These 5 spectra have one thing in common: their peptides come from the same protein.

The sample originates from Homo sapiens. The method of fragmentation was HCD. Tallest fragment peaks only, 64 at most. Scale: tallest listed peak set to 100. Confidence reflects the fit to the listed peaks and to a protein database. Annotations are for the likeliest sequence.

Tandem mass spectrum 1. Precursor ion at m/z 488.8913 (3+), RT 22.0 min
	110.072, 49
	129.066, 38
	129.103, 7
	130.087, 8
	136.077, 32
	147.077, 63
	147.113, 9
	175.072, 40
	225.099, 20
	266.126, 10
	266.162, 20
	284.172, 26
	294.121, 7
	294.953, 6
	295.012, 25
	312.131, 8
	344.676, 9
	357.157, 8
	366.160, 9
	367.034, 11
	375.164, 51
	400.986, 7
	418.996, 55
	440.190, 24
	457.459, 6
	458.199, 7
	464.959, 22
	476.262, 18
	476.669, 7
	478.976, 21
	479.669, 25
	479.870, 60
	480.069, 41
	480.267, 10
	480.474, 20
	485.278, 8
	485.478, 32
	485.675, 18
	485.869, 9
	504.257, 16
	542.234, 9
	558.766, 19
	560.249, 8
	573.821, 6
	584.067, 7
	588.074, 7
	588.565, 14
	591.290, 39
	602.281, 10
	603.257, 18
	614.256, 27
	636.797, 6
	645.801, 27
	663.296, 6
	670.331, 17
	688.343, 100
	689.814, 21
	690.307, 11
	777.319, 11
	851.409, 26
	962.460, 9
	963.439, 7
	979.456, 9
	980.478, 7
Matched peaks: 147.113 -> y1; 284.172 -> y2; 504.257 -> y4; 591.290 -> y5; 688.343 -> y6; 344.676 -> y6(2+); 851.409 -> y7; 558.766 -> y9(2+); 602.281 -> y10(2+); 645.801 -> y11(2+); 175.072 -> b2; 614.256 -> b6; 777.319 -> b7; 129.103 -> y1-H2O; 130.087 -> y1-NH3; 266.162 -> y2-H2O; 670.331 -> y6-H2O; 636.797 -> y11-H2O(2+); 147.077 -> a2; 225.099 -> internal SH; 266.126 -> internal HQ; 294.121 -> internal SSH-H2O; 312.131 -> internal SSH; 440.190 -> internal SSHQ; 542.234 -> internal PSGYH; 110.072 -> imm H; 136.077 -> imm Y
Hits:
1. SSSSHQYPSGYHK (near certain)

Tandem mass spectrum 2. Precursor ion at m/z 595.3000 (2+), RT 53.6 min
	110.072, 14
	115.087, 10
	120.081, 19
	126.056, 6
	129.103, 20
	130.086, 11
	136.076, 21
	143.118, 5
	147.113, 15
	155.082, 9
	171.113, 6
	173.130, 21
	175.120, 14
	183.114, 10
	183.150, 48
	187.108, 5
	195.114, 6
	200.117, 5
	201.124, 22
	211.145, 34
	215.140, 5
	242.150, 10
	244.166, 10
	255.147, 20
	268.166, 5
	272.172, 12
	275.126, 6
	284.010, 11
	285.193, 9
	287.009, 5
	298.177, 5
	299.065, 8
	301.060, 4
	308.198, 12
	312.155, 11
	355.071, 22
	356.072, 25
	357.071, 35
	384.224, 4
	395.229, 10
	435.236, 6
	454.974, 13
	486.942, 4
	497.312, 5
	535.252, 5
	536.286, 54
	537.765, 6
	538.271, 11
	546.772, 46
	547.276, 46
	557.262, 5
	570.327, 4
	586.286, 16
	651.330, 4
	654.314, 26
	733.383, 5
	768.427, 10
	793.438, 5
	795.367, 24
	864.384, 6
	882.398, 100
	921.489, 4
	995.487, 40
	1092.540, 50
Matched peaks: 175.120 -> y1; 272.172 -> y2; 435.236 -> y3; 536.286 -> y4; 795.367 -> y7; 882.398 -> y8; 995.487 -> y9; 1092.540 -> y10; 546.772 -> y10(2+); 195.114 -> b2; 308.198 -> b3; 395.229 -> b4; 654.314 -> b7; 255.147 -> y2-NH3; 864.384 -> y8-H2O; 537.765 -> y10-H2O(2+); 586.286 -> precursor-H2O(2+); 173.130 -> internal LS-CO; 183.114 -> internal LS-H2O; 183.150 -> internal PL-CO; 201.124 -> internal LS; 211.145 -> internal PL; 298.177 -> internal PLS; 557.262 -> internal PLSGSD; 136.076 -> imm Y; 547.276 -> y10(2+) M+1
Hits:
1. PPLSGSDTYPR (near certain)

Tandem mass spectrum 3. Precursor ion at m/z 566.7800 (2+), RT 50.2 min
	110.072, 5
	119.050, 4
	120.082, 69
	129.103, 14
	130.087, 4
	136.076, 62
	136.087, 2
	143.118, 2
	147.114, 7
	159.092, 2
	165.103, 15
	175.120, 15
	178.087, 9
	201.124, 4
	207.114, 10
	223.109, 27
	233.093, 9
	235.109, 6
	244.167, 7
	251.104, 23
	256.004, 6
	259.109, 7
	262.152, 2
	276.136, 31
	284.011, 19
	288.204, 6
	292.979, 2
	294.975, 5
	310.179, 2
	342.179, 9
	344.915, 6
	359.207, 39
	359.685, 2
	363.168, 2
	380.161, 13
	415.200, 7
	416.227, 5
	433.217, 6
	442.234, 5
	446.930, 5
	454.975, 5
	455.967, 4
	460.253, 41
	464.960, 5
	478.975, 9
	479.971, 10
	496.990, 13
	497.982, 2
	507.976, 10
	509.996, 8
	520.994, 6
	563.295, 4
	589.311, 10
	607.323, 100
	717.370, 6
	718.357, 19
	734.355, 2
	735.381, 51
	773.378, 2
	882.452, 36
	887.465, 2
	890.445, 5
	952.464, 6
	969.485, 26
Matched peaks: 175.120 -> y1; 262.152 -> y2; 359.207 -> y3; 460.253 -> y4; 607.323 -> y5; 735.381 -> y6; 882.452 -> y7; 969.485 -> y8; 251.104 -> b2; 342.179 -> y3-NH3; 589.311 -> y5-H2O; 717.370 -> y6-H2O; 718.357 -> y6-NH3; 359.685 -> y6-NH3(2+); 433.217 -> y7-NH3(2+); 952.464 -> y8-NH3; 233.093 -> b2-H2O; 380.161 -> b3-H2O; 223.109 -> a2; 207.114 -> internal SF-CO; 235.109 -> internal SF; 276.136 -> internal FQ; 363.168 -> internal SFQ; 120.082 -> imm F; 136.076 -> imm Y
Hits:
1. YSFQFTPSR (near certain)

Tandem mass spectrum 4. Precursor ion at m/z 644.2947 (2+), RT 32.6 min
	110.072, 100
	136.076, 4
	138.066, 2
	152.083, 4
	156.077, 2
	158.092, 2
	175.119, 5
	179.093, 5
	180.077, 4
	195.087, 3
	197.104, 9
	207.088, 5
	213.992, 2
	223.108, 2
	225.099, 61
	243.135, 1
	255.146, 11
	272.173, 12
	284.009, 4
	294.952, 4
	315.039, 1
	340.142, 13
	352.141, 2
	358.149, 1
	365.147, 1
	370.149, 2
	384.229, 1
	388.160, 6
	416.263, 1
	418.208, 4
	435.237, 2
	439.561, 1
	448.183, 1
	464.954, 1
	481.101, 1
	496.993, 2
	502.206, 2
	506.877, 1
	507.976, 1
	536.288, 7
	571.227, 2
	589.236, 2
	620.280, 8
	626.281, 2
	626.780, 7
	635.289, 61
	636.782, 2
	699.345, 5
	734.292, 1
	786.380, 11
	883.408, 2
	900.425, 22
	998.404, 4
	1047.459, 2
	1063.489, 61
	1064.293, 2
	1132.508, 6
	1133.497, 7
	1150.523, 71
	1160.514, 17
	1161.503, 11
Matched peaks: 175.119 -> y1; 272.173 -> y2; 435.237 -> y3; 536.288 -> y4; 699.345 -> y5; 786.380 -> y6; 900.425 -> y7; 1063.489 -> y8; 1150.523 -> y9; 225.099 -> b2; 388.160 -> b3; 502.206 -> b4; 589.236 -> b5; 158.092 -> y1-NH3; 255.146 -> y2-NH3; 418.208 -> y3-NH3; 883.408 -> y7-NH3; 1132.508 -> y9-H2O; 1133.497 -> y9-NH3; 207.088 -> b2-H2O; 370.149 -> b3-H2O; 571.227 -> b5-H2O; 734.292 -> b6-H2O; 998.404 -> b8-H2O; 197.104 -> a2; 635.289 -> precursor-H2O(2+); 365.147 -> internal SYN; 110.072 -> imm H; 136.076 -> imm Y
Hits:
1. HSYNSYTYPR (near certain)

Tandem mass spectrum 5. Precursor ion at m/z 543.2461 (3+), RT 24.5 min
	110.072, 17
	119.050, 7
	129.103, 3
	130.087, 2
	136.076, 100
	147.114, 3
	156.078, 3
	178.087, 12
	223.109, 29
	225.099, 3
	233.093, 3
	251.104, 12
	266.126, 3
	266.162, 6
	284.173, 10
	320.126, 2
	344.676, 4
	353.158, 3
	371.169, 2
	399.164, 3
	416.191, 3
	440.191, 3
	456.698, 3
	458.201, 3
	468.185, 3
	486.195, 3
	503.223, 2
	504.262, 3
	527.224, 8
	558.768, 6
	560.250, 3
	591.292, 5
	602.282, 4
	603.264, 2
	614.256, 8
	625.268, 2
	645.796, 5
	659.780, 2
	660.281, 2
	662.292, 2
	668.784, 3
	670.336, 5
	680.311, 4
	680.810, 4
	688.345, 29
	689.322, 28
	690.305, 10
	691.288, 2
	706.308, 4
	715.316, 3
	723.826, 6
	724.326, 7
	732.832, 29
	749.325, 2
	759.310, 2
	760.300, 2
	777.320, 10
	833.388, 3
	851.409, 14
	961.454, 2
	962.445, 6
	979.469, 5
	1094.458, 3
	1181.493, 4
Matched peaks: 147.114 -> y1; 284.173 -> y2; 504.262 -> y4; 591.292 -> y5; 688.345 -> y6; 344.676 -> y6(2+); 851.409 -> y7; 979.469 -> y8; 558.768 -> y9(2+); 602.282 -> y10(2+); 645.796 -> y11(2+); 689.322 -> y12(2+); 732.832 -> y13(2+); 251.104 -> b2; 777.320 -> b7; 1181.493 -> b11; 129.103 -> y1-H2O; 130.087 -> y1-NH3; 266.162 -> y2-H2O; 670.336 -> y6-H2O; 961.454 -> y8-H2O; 962.445 -> y8-NH3; 680.311 -> y12-H2O(2+); 723.826 -> y13-H2O(2+); 724.326 -> y13-NH3(2+); 233.093 -> b2-H2O; 320.126 -> b3-H2O; 759.310 -> b7-H2O; 760.300 -> b7-NH3; 223.109 -> a2; 749.325 -> a7; 225.099 -> internal SH; 266.126 -> internal HQ; 353.158 -> internal SHQ; 399.164 -> internal SSSH; 440.191 -> internal SSHQ; 110.072 -> imm H; 136.076 -> imm Y; 680.810 -> y12-H2O(2+) M+1
Hits:
1. YSSSSHQYPSGYHK (near certain)

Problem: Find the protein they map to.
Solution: Serine/threonine-protein kinase PAK 5 (PAK5, Q9P286).

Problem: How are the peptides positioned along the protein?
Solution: YSFQFTPSR (230-238), HSYNSYTYPR (311-320), PPLSGSDTYPR (342-352), YSSSSHQYPSGYHK (366-379), SSSSHQYPSGYHK (367-379).

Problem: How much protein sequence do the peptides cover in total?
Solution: Covered residues: 44/719 (6%).